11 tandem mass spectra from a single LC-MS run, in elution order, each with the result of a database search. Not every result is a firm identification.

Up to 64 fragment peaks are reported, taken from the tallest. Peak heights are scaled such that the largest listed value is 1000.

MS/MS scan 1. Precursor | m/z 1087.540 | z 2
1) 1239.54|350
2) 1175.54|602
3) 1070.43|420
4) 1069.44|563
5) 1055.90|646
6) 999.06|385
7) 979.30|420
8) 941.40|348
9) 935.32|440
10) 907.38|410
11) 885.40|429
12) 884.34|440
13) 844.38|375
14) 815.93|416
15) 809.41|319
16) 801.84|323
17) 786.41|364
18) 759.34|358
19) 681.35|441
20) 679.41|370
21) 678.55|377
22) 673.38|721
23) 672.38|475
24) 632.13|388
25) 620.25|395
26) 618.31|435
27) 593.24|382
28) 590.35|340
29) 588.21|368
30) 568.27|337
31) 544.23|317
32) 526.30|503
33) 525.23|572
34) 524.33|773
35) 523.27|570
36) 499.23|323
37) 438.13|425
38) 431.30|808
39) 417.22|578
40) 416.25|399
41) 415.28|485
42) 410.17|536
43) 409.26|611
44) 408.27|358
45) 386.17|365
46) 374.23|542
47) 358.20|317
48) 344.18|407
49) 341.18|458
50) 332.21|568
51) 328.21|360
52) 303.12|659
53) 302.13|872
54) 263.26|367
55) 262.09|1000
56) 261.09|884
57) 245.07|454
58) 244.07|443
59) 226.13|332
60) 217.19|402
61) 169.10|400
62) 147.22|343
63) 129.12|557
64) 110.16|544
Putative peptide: LPN(deam)GANYGFPVNTM(ox)HIVANK
P(correct): 65%
Other candidates: LPNGAN(deam)YGFPVNTM(ox)HIVANK, 15%
Matched peaks for the leading candidate:
261.09 → y2
431.30 → y4
332.21 → y3
129.12 → y1-H2O
110.16 → immonium H
681.35 → y6
935.32 → b9
1239.54 → y11
147.22 → y1
568.27 → b6
544.23 → y5

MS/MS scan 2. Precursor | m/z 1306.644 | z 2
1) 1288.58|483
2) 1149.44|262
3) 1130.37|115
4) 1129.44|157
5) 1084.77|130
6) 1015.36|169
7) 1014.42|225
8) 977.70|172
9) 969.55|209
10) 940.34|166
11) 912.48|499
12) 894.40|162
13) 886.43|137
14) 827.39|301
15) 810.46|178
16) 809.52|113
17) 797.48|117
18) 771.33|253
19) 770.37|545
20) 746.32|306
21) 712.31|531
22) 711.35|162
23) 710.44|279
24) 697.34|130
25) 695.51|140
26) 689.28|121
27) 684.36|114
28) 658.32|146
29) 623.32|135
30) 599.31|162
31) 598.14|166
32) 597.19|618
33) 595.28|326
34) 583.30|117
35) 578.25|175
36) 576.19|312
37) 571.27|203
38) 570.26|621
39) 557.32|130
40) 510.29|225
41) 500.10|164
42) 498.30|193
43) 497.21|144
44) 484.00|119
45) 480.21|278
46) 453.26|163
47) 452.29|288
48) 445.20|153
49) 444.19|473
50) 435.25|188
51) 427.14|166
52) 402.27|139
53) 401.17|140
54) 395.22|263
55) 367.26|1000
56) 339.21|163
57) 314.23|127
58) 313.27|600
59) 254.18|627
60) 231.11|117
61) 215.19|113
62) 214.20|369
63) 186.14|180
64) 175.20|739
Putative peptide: NVVMITAQN(deam)HGFAVDEDSLPANLR
P(correct): 40%
Other candidates: NVVMITAQ(deam)NHGFAVDEDSLPANLR, 15%
Matched peaks for the leading candidate:
175.20 → y1
570.26 → y5
313.27 → b3
770.37 → y7
712.31 → b7-NH3
444.19 → b4
214.20 → b2
1149.44 → b11-NH3
771.33 → y7 iso1
1014.42 → y9
571.27 → y5 iso1
186.14 → a2
1015.36 → y9 iso1
427.14 → b4-NH3
1129.44 → y10
445.20 → b4 iso1
658.32 → b6
557.32 → b5
1130.37 → y10 iso1

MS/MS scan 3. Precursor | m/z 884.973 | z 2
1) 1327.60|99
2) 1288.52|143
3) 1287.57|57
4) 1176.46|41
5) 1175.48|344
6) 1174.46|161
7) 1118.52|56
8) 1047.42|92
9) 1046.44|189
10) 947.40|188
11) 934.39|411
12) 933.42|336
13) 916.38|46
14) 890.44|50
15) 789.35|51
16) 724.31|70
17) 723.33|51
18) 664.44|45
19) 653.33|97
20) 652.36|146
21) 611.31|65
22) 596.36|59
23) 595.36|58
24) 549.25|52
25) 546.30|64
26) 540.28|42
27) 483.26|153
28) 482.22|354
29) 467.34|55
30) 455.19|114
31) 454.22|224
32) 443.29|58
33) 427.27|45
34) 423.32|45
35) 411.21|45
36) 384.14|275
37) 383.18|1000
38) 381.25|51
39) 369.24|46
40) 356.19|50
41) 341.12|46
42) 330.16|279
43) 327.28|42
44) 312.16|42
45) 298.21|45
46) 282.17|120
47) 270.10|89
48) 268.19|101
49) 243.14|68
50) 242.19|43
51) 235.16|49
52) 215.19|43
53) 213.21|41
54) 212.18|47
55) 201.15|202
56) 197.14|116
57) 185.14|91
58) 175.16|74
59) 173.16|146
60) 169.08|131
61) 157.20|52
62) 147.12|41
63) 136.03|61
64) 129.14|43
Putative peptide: (+26)-LGADVIGAIPHFEFTR
P(correct): 90%
Other candidates: none
Mods: an acetaldehyde adduct on the N-terminus | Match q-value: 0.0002
Matched peaks:
383.18 → b4
482.22 → b5
933.42 → y7
384.14 → b4 iso1
454.22 → a5
1046.44 → y8
1174.46 → y10
483.26 → b5 iso1
652.36 → b7
169.08 → a2
197.14 → b2
268.19 → b3
1047.42 → y8 iso1
175.16 → y1
595.36 → b6
1287.57 → y11
723.33 → b8
916.38 → y7-NH3
423.32 → y3

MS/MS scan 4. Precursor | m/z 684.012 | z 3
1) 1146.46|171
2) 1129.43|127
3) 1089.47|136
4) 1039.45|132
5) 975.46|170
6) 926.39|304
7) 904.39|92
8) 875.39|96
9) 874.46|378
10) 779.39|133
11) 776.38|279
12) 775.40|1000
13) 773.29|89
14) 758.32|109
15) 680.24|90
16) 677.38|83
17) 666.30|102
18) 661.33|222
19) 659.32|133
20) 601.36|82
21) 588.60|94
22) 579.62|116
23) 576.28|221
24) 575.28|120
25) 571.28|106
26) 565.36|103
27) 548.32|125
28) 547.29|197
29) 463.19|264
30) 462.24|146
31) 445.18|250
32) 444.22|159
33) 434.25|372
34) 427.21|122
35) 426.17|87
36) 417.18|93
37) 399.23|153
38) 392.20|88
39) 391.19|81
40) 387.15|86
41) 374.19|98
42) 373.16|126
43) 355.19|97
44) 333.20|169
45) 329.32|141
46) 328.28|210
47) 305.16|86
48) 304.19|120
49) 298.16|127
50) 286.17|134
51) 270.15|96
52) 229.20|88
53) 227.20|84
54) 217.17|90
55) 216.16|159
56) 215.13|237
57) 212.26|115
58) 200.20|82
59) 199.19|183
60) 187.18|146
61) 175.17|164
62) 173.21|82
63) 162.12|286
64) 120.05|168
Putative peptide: (ac)-FDSAITNLGNTVTNLNSAR
P(correct): 85%
Other candidates: none
Mods: acetylation on the N-terminus | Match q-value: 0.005
Matched peaks:
775.40 → y7
874.46 → y8
162.12 → a1
776.38 → y7 iso1
463.19 → b4
445.18 → b4-H2O
576.28 → b5
975.46 → y9
333.20 → y3
120.05 → immonium F
175.17 → y1
1089.47 → y10
659.32 → b6-H2O
875.39 → y8 iso1
904.39 → b8
392.20 → b3
677.38 → b6

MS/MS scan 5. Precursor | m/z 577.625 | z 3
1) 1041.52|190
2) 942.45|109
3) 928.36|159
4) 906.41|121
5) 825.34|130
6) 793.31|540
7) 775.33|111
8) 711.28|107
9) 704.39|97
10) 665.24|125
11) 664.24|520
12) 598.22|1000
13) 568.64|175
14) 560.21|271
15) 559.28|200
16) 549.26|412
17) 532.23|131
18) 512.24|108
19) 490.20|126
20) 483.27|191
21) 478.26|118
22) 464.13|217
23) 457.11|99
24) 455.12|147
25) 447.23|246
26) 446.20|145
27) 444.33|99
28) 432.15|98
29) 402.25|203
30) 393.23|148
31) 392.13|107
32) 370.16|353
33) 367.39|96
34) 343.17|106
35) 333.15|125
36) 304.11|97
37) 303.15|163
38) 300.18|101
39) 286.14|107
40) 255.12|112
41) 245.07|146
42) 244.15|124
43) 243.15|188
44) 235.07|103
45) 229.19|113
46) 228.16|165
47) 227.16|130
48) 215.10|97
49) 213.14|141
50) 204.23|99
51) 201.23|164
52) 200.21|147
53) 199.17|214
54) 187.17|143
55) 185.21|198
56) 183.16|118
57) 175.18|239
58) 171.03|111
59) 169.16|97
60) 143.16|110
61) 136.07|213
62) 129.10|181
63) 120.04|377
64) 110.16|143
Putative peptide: (+26)-IDDIDLNLEDFVQR
P(correct): 90%
Other candidates: none
Mods: an acetaldehyde adduct on the N-terminus | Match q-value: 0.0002
Matched peaks:
598.22 → b5
793.31 → y6
664.24 → y5
549.26 → y4
120.04 → immonium F
370.16 → b3
175.18 → y1
402.25 → y3
483.27 → b4
303.15 → y2
532.23 → y4-NH3
227.16 → a2
825.34 → b7
665.24 → y5 iso1
906.41 → y7
255.12 → b2
775.33 → y6-H2O
711.28 → b6
286.14 → y2-NH3

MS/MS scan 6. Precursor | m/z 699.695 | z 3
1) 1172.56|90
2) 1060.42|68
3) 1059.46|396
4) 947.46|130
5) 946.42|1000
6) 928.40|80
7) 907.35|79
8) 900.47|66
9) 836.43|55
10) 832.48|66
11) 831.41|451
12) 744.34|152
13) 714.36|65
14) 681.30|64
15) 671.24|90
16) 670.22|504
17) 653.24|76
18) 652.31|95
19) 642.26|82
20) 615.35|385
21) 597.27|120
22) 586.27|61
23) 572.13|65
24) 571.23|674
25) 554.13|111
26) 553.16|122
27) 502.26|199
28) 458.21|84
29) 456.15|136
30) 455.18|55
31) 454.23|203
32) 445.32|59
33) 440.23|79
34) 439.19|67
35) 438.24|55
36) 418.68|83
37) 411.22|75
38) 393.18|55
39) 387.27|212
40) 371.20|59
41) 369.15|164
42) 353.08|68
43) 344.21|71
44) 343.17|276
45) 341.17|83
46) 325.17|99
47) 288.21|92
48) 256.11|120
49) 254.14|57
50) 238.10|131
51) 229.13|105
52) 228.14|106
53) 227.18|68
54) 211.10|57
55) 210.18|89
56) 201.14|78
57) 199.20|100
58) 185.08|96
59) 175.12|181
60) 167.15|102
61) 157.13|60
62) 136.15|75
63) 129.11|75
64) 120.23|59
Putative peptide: (ac)-ANDIDVPSALIDSEIDVLR
P(correct): 60%
Other candidates: none
Matched peaks:
946.42 → y8
571.23 → b5
670.22 → b6
831.41 → y7
1059.46 → y9
615.35 → y5
343.17 → b3
387.27 → y3
454.23 → b9-H2O++
502.26 → y4
175.12 → y1
369.15 → y3-H2O
744.34 → y6
456.15 → b4
947.46 → y8 iso1
553.16 → b5-H2O
597.27 → y5-H2O
228.14 → b2
325.17 → b3-H2O
652.31 → b6-H2O
288.21 → y2
1172.56 → y10
671.24 → b6 iso1
642.26 → a6
928.40 → y8-H2O
907.35 → b9-H2O
1060.42 → y9 iso1
439.19 → b4-NH3
832.48 → y7 iso1
714.36 → y13++
572.13 → b5 iso1
157.13 → y1-H2O
836.43 → b8-H2O
438.24 → b4-H2O

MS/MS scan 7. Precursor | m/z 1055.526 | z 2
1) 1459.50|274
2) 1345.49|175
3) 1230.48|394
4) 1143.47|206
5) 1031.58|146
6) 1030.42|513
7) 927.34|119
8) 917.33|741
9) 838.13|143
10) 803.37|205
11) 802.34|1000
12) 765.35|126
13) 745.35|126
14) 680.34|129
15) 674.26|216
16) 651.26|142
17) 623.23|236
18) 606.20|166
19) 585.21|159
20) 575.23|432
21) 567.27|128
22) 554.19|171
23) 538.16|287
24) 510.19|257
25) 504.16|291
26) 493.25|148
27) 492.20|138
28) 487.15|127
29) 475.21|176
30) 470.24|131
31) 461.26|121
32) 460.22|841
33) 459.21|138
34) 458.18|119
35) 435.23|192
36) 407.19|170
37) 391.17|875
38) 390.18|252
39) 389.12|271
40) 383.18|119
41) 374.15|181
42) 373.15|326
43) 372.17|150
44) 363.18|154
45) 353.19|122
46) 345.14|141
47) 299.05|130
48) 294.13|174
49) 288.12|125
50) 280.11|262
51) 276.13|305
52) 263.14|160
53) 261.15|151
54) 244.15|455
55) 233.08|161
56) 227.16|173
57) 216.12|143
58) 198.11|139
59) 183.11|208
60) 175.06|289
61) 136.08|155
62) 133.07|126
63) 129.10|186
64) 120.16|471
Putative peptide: FN(deam)QFINDSLLDGAVDALTR
P(correct): 95%
Other candidates: none
Mods: deamidation on N2 | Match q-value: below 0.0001
Matched peaks:
802.34 → y8
391.17 → b3
460.22 → y4
917.33 → y9
1030.42 → y10
575.23 → y5
1230.48 → y12
373.15 → b3-H2O
276.13 → y2
175.06 → y1
538.16 → b4
1459.50 → y14
389.12 → y3
510.19 → a4
623.23 → a5
674.26 → y6
1143.47 → y11
803.37 → y8 iso1
1345.49 → y13
263.14 → b2
363.18 → a3
372.17 → y3-NH3
1031.58 → y10 iso1
651.26 → b5
459.21 → y9++
745.35 → y7
765.35 → b6
461.26 → y4 iso1

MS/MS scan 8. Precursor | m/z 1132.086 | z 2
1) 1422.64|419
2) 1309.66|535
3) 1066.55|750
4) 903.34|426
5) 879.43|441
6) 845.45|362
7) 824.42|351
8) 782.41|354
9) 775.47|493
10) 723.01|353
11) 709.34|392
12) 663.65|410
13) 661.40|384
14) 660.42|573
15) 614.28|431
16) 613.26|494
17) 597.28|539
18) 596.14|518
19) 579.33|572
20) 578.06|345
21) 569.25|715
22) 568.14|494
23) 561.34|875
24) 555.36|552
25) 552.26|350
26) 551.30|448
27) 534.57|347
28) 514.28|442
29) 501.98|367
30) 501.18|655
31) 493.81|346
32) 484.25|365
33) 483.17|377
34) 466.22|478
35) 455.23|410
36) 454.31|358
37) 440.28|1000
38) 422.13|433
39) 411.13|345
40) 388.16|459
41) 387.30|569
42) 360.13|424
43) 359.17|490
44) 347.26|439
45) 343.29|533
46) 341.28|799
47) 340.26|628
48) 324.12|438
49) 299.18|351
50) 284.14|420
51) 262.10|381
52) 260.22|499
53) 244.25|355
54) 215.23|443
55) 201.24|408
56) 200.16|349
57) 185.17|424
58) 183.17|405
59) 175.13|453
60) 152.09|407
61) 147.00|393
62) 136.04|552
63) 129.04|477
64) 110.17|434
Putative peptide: LTGN(deam)NLLNLGWYQDVSDVLK
P(correct): 70%
Other candidates: LTGNN(deam)LLNLGWYQDVSDVLK, 25%
Matched peaks for the leading candidate:
561.34 → y5
341.28 → y3-H2O
1066.55 → y9
501.18 → b5
660.42 → y6
387.30 → b4
136.04 → immonium Y
597.28 → b6-NH3
1309.66 → y11
260.22 → y2
775.47 → y7
359.17 → y3 or a4
215.23 → b2
1422.64 → y12
147.00 → y1
244.25 → a3
824.42 → b8-NH3

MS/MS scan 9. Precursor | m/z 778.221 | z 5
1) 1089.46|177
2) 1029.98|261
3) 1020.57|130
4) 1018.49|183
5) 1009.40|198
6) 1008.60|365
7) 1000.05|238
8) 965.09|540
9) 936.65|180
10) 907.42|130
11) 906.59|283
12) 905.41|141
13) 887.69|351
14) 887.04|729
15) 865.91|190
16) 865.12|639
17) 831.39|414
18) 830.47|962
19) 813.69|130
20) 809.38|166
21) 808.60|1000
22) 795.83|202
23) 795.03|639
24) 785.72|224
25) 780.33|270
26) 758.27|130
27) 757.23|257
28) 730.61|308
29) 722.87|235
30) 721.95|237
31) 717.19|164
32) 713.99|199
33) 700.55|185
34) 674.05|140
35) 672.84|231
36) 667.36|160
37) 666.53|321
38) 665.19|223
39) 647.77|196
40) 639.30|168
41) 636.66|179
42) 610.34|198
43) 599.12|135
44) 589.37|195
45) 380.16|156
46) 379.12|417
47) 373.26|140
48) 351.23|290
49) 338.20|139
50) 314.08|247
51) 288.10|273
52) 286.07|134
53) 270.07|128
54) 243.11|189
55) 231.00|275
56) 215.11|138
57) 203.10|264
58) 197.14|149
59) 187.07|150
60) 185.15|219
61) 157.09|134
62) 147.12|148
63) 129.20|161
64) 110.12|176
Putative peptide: GLAHPLKPVVM(ox)LGNN(deam)GLTEGVLAEIEQALEHHELIK
P(correct): 50%
Other candidates: GLAHPLKPVVM(ox)LGN(deam)NGLTEGVLAEIEQALEHHELIK, 35%
Matched peaks for the leading candidate:
808.60 → b16++
830.47 → y14++
887.04 → y15++
795.03 → y13++
865.12 → b17++
965.09 → y17++
379.12 → b4
1008.60 → b20++
730.61 → y12++
906.59 → b18-H2O++
1029.98 → y18++
589.37 → b6
1018.49 → y8
936.65 → y16++
1089.46 → y9
110.12 → immonium H
639.30 → y5
129.20 → y1-H2O
147.12 → y1
905.41 → y7
373.26 → y3

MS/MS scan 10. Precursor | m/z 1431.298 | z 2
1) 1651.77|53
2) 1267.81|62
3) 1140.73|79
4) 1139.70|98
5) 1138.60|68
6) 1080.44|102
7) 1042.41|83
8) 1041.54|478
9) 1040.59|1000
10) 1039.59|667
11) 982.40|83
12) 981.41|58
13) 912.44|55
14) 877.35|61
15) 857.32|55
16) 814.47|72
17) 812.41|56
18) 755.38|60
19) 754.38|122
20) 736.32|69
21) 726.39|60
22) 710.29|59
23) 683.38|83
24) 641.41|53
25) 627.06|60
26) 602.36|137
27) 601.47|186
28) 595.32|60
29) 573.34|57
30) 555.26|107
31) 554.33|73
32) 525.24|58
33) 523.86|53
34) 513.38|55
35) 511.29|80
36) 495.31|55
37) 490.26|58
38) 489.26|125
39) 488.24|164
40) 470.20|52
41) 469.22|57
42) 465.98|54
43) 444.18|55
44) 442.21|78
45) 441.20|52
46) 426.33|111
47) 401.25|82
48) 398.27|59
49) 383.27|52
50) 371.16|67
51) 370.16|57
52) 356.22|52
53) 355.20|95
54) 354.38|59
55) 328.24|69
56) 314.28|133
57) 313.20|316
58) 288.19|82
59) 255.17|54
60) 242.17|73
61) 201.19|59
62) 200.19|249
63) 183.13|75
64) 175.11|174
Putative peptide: AQILQQ(deam)AGTSVLAQANQVPQNVLSLLR
P(correct): 50%
Other candidates: AQILQ(deam)QAGTSVLAQANQVPQNVLSLLR, 45%
Matched peaks for the leading candidate:
1039.59 → y9
313.20 → b3
200.19 → b2
601.47 → y5
175.11 → y1
488.24 → y4
754.38 → b7
426.33 → b4
1080.44 → b11-H2O
683.38 → b6
982.40 → b10-NH3
288.19 → y2
401.25 → y3
183.13 → b2-NH3
554.33 → b5
814.47 → y7
736.32 → b7-H2O
1138.60 → y10
755.38 → b7 iso1
398.27 → a4
981.41 → b10-H2O
912.44 → b9
383.27 → y3-H2O

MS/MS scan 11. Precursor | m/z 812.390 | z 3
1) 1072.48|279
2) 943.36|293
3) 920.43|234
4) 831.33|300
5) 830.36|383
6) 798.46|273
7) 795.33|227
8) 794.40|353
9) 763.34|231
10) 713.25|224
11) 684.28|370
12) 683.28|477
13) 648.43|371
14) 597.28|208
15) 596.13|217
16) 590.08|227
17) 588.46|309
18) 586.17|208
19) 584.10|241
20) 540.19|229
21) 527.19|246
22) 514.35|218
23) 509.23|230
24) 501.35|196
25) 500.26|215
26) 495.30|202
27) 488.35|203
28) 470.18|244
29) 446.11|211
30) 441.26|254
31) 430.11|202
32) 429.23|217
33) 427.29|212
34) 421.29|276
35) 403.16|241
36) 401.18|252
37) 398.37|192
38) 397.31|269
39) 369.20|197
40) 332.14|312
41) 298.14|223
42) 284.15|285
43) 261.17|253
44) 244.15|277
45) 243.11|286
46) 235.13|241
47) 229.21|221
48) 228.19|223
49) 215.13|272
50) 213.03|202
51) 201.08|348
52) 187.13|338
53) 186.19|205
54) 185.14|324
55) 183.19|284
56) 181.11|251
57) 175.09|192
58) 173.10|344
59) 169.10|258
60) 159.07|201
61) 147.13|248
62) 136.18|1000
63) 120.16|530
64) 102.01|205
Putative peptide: ANMLAM(ox)DIQ(deam)GTSIEIFSTYNAK
P(correct): 40%
Other candidates: ANMLAM(ox)DIQGTSIEIFSTYNAK with an M+1 precursor, 35%
Matched peaks for the leading candidate:
136.18 → immonium Y
120.16 → immonium F
683.28 → y6
830.36 → y7
794.40 → b15-H2O++
201.08 → y2-NH3
332.14 → y3
943.36 → y8
1072.48 → y9
147.13 → y1
920.43 → b17++
763.34 → b7
596.13 → y5
495.30 → y4

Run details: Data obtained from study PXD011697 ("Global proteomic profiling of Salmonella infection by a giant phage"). Sample from Salmonella phage SPN3US. The sample: material: cells; medium: M9CA medium with glucose. Digestion: trypsin. What were the spectra measured on? Orbitrap Fusion Lumos. Fragment masses are of low resolution, good to about 0.5 m/z.